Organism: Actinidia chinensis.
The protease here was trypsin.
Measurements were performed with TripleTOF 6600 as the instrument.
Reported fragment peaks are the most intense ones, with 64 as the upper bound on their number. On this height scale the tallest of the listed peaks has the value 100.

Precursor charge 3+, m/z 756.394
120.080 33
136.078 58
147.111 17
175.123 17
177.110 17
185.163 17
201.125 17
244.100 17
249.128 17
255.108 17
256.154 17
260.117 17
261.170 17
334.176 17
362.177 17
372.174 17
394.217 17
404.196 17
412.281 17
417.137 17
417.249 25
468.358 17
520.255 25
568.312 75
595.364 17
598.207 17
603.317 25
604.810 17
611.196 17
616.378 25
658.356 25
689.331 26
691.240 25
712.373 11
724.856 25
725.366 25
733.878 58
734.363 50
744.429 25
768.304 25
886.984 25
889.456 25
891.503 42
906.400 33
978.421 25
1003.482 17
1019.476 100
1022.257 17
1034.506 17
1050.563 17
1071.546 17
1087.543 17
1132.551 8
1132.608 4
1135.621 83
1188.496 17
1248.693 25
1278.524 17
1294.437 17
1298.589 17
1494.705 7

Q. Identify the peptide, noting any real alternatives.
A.
1. GIYWQEELIPFFQSATLPK (near certain)

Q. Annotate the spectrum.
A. 120.080 -> F immonium, 136.078 -> Y immonium, 147.111 -> y1, 334.176 -> b3, 372.174 -> internal EEL, 520.255 -> b4, 568.312 -> y10^2+, 616.378 -> y6, 744.429 -> y7, 891.503 -> y8, 906.400 -> b7, 1019.476 -> b8, 1132.551 -> b9, 1135.621 -> y10, 1248.693 -> y11